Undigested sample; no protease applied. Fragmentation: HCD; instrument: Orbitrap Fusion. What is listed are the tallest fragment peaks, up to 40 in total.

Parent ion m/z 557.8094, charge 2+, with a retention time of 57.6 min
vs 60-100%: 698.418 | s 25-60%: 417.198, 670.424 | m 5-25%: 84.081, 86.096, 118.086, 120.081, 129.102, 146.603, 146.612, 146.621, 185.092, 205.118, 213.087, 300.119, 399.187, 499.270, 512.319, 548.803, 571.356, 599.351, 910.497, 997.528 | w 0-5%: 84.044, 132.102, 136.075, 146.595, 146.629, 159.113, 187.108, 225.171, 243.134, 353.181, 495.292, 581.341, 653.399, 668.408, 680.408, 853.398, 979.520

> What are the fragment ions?
y1 +V 118.086
y2 +S 205.118
y4 +PD 417.198
b4 512.319
b5 +S 599.351
b6 +V 698.418
b8 +PD 910.497
b9 +S 997.528
b9 2+ 499.270
y2-H2O 187.108
y4-H2O 399.187
b4-NH3 495.292
b5-H2O 581.341
b6-H2O 680.408
b9-H2O 979.520
a5 571.356
a6 670.424
precursor-H2O 2+ 548.803
PD-CO internal 185.092
PD internal 213.087
IE internal 243.134
PDS internal 300.119
immonium E-H2O 84.044
immonium L/I 86.096

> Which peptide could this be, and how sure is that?
RLIESVPDSV
ID confidence: confident, 99%